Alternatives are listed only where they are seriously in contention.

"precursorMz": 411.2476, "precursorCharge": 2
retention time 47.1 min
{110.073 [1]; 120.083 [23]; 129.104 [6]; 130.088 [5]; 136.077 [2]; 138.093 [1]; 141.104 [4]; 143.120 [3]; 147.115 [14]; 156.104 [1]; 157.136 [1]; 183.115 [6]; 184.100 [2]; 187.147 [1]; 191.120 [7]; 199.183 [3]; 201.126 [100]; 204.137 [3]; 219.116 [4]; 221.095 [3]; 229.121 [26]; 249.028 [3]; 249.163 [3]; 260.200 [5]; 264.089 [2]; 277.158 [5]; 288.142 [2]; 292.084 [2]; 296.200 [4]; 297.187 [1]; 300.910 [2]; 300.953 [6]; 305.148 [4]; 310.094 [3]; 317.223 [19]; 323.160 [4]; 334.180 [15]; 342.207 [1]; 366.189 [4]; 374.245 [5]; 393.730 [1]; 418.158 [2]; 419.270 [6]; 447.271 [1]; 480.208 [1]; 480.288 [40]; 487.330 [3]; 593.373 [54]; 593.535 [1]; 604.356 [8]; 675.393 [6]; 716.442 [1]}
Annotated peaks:
- y1-18, 129.104
- y1-17, 130.088
- imm(Y), 136.077
- y1, 147.115
- a2, 201.126
- int YG, 221.095
- b2, 229.121
- int IY-28, 249.163
- y2, 260.200
- int IY, 277.158
- y5^2, 297.187
- y3, 317.223
- int IYG, 334.180
- b3, 342.207
- y4, 480.288
- y5, 593.373
Possible identities:
1. DLIYGIK (firm, 99%)
PTMs: none | Molecular formula: C39H64N8O11 | Mass error: +13.6 ppm | Bonds covered: 5 of 6 | Precursor neutral mass: 820.481 Da

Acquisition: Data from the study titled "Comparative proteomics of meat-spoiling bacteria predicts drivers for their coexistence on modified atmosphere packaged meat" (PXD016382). The sample: material: bacterial cells; medium: meat simulation medium; time: exponential growth phase. Proteolysis was carried out with trypsin. Acquisition: HCD on Q Exactive HF-X.